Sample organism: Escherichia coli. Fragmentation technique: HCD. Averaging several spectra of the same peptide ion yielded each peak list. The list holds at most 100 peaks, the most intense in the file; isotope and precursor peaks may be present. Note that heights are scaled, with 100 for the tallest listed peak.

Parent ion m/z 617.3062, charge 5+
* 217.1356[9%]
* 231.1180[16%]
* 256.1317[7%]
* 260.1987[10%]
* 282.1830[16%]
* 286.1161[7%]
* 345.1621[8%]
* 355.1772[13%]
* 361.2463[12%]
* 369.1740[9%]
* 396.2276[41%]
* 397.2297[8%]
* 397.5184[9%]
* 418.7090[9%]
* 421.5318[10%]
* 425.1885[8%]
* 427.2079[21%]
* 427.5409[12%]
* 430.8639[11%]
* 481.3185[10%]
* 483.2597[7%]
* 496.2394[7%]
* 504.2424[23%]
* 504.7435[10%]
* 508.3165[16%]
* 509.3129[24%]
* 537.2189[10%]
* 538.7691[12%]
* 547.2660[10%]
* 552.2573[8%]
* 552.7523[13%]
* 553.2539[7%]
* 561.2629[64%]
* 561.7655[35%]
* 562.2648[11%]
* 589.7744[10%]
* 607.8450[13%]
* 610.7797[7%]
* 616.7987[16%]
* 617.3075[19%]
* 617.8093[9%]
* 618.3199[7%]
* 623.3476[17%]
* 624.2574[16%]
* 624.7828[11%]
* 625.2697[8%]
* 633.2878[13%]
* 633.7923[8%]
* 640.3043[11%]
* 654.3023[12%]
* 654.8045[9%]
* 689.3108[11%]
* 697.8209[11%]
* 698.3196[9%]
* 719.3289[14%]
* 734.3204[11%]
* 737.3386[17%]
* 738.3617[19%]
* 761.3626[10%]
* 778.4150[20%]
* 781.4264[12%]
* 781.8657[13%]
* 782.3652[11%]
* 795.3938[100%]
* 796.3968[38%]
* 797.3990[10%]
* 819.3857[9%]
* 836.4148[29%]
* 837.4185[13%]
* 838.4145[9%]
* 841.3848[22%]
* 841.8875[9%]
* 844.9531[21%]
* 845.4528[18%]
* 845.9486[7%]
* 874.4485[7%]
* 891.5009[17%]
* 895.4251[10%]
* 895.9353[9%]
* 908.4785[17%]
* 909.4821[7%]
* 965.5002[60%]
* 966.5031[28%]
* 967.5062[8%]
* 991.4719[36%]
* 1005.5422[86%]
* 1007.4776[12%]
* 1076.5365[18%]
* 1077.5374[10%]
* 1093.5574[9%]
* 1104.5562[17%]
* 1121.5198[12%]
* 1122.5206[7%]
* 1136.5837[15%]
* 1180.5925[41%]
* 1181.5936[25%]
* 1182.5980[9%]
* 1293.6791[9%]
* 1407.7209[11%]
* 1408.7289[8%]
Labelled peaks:
| m/z | ion |
|---|---|
| 260.20 | y2+ +LK |
| 361.25 | y3+ +T |
| 508.32 | y4+ +F |
| 623.35 | y5+ +D |
| 795.39 | y7+ +GD |
| 908.48 | y8+ +L |
| 965.50 | y9+ +G |
| 1093.56 | y10+ +Q |
| 1180.59 | y11+ +S |
| 1293.68 | y12+ +I |
| 1407.72 | y13+ +N |
| 844.95 | y16++ +PAL |
| 537.22 | b4+ |
| 624.26 | b5+ +S |
| 737.34 | b6+ +I |
| 369.17 | b6++ |
| 836.41 | b7+ +V |
| 418.71 | b7++ |
| 1007.48 | b9+ +GN |
| 504.24 | b9++ |
| 1121.52 | b10+ +N |
| 561.26 | b10++ |
| 654.30 | b11++ +W |
| 697.82 | b12++ +S |
| 781.87 | b14++ +PA |
| 895.43 | b16++ +LN |
| 1076.54 | y10-NH3+ |
| 538.77 | y10-NH3++ |
| 719.33 | b6-H2O+ |
| 552.26 | b10-H2O++ |
| 552.75 | b10-NH3++ |
| 689.31 | b12-NH3++ |
| 617.31 | p^5 |
| 256.13 | int SPA |
| 282.18 | int PAL |
| 286.12 | int GNN |
| 396.23 | int PALN |
| 509.31 | int PALNI |
| 397.23 | int PALN isotope |
| 504.74 | b9++ isotope |
| 553.25 | b10-NH3++ isotope |
| 561.77 | b10++ isotope |
| 562.26 | b10++ 2nd isotope |
| 625.27 | b5+ isotope |
| 654.80 | b11++ isotope |
| 698.32 | b12++ isotope |
| 782.37 | b14++ isotope |
| 796.40 | y7+ isotope |
| 797.40 | y7+ 2nd isotope |
| 837.42 | b7+ isotope |
| 838.41 | b7+ 2nd isotope |
| 845.45 | y16++ isotope |
| 845.95 | y16++ 2nd isotope |
| 895.94 | b16++ isotope |
| 909.48 | y8+ isotope |
| 966.50 | y9+ isotope |
| 967.51 | y9+ 2nd isotope |
| 1077.54 | y10-NH3+ isotope |
| 1122.52 | b10+ isotope |
| 1181.59 | y11+ isotope |
| 1182.60 | y11+ 2nd isotope |
| 1408.73 | y13+ isotope |
Matches:
1. FDHHSIVGNNWSPALNISQGLGDDFTLK: 99%
PTMs: none | Intensity explained: 66% | From protein: Ferrienterobactin receptor (fepA, P05825) | Taxon: Escherichia coli